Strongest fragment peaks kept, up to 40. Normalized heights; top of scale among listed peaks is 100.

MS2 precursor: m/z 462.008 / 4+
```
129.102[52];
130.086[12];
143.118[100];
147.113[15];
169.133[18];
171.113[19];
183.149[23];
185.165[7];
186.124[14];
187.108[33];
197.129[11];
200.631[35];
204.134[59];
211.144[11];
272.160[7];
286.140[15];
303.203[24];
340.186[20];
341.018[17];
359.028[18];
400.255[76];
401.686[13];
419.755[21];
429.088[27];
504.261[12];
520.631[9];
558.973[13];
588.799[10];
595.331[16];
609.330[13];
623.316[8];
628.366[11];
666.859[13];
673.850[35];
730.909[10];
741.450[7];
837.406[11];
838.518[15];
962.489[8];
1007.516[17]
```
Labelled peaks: {"y1 +K": 147.11, "y2 +G": 204.13, "y3 +V": 303.20, "y4 +P": 400.26, "y4^2": 200.63, "y6 +EV": 628.37, "y7 +I": 741.45, "y8^2 +P": 419.76, "y12^2": 666.86, "y13^2 +K": 730.91, "y14^3 +V": 520.63, "y15^3 +D": 558.97, "b2 +GL": 171.11, "b3 +D": 286.14, "b9": 1007.52, "b9^2": 504.26, "b11^2 +PI": 609.33, "b12^2 +E": 673.85, "y1-H2O": 129.10, "y1-NH3": 130.09, "y2-H2O": 186.12, "y2-NH3": 187.11, "a2": 143.12, "internal VP-CO": 169.13, "internal PI-CO": 183.15, "internal VP": 197.13, "internal PI": 211.14, "internal PIE": 340.19}
Proposed peptides:
1) GLDVKDLEHPIEVPVGK (99%)
Mods: none
Monoisotopic mass: 1844.0044 Da
Intensity explained: 82%
Cleavages seen: 12 of 16
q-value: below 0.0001
Protein: ATP synthase subunit beta (atpD, P0ABB6)
Protein positions: 66-82
Observed mass: 1844.003 Da
Residues whose order the peaks leave open: G1-L2, D6-H9

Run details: Sample source (organism): Escherichia coli. The sample: strain: K-12; material: cell pellet; medium: M9 minimal medium with glucose. The digestion used trypsin. The peptide ions were fragmented by HCD; the mass spectrometer was Q Exactive Plus.